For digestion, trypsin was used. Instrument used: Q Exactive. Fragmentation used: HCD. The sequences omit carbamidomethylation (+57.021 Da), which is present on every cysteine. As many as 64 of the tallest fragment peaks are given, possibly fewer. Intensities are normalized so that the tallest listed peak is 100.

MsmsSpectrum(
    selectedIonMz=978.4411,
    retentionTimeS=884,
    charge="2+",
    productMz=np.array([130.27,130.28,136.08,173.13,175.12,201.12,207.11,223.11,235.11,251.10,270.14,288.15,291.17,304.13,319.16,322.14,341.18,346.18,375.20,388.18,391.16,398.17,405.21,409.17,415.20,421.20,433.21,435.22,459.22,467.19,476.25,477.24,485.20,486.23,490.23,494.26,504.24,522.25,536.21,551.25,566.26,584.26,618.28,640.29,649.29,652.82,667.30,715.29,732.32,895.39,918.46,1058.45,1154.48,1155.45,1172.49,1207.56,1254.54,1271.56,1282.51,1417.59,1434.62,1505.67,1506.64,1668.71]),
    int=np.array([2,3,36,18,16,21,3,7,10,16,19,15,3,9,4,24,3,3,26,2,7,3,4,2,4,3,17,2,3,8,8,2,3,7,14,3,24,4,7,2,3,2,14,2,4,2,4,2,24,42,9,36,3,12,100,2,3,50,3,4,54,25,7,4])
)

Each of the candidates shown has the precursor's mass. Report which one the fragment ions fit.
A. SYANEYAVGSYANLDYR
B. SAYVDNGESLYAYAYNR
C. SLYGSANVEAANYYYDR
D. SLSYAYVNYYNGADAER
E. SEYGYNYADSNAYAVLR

Selected: D, SLSYAYVNYYNGADAER. Matches among the b and y ions: 3 for A, 3 for B, 3 for C, 15 for D and 2 for E.

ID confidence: 99%
Fragment assignments: 136.08 imm. Y | 173.13 a2 | 175.12 y1 | 201.12 b2 | 207.11 int. YA-CO | 223.11 int. SY-CO | 235.11 int. YA | 251.10 int. SY | 270.14 b3-H2O | 288.15 b3 | 304.13 int. SYA-H2O | 322.14 int. SYA | 375.20 y3 | 398.17 int. YAY | 433.21 b4-H2O | 435.22 int. LSYA | 485.20 int. SYAY | 490.23 y4 | 494.26 a5 | 504.24 b5-H2O | 522.25 b5 | 618.28 y6 | 667.30 b6-H2O | 715.29 y7-NH3 | 732.32 y7 | 895.39 y8 | 1058.45 y9 | 1154.48 y10-H2O | 1155.45 y10-NH3 | 1172.49 y10 | 1254.54 y11-NH3 | 1271.56 y11 | 1417.59 y12-NH3 | 1434.62 y12 | 1505.67 y13 | 1668.71 y14